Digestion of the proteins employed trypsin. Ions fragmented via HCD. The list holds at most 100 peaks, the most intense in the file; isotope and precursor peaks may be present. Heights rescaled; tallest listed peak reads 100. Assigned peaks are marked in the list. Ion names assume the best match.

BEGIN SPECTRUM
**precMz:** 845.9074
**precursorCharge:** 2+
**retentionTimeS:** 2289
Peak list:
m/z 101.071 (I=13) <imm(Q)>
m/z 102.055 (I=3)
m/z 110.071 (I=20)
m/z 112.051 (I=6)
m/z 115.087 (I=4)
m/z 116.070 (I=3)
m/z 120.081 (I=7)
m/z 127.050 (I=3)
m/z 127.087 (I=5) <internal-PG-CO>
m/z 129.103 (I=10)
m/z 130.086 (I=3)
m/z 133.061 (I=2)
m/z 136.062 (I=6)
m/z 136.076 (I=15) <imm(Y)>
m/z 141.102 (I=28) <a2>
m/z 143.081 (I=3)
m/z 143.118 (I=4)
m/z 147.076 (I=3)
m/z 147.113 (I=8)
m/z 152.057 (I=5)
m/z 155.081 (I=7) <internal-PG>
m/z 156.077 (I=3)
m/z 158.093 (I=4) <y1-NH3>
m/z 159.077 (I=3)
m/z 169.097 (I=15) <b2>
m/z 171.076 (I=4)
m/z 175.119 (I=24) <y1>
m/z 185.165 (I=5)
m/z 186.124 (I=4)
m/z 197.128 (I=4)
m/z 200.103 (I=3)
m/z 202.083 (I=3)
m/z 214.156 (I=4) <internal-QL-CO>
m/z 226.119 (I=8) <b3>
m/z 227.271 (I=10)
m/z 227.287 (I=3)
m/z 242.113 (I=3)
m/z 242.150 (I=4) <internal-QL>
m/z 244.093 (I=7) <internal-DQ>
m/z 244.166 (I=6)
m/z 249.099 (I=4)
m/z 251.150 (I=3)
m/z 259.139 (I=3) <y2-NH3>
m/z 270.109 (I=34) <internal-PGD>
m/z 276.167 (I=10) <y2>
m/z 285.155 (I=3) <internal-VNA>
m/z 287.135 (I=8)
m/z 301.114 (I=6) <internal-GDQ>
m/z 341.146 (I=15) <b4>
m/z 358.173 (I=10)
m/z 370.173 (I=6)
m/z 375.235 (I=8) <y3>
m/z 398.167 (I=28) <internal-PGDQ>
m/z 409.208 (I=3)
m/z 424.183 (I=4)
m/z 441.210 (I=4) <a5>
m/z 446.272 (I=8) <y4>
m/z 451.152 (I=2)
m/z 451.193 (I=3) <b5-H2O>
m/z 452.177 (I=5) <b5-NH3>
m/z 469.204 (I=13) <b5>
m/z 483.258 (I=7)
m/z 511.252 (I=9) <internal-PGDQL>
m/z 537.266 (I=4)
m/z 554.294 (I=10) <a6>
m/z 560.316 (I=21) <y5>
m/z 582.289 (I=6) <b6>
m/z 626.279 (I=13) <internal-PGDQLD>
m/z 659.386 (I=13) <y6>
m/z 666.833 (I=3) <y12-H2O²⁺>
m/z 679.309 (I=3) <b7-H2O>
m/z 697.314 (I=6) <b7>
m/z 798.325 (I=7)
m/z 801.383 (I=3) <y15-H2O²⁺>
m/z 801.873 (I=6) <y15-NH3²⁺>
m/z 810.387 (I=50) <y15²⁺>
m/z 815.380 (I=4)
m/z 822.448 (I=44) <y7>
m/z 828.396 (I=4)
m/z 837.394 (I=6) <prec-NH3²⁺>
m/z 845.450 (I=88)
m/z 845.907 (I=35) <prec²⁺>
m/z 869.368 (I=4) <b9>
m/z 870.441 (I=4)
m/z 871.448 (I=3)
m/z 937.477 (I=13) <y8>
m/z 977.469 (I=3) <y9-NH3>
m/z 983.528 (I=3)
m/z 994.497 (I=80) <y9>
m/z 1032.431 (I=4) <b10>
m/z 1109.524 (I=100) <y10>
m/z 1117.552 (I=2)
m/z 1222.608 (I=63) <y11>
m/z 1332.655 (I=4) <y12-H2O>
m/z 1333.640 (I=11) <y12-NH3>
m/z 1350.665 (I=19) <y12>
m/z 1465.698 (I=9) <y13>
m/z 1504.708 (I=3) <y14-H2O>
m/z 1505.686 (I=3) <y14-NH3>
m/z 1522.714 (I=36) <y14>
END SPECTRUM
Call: APGDQLDGDYVNAVTR (secure, 99%)
Chemical formula: C71H111N21O27
Theoretical neutral mass: 1689.7958 Da
Precursor error: +2.6 ppm
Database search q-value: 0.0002
Neutral mass: 1689.800 Da
Termini: one end was not made by the enzyme
Order not shown by the fragments: none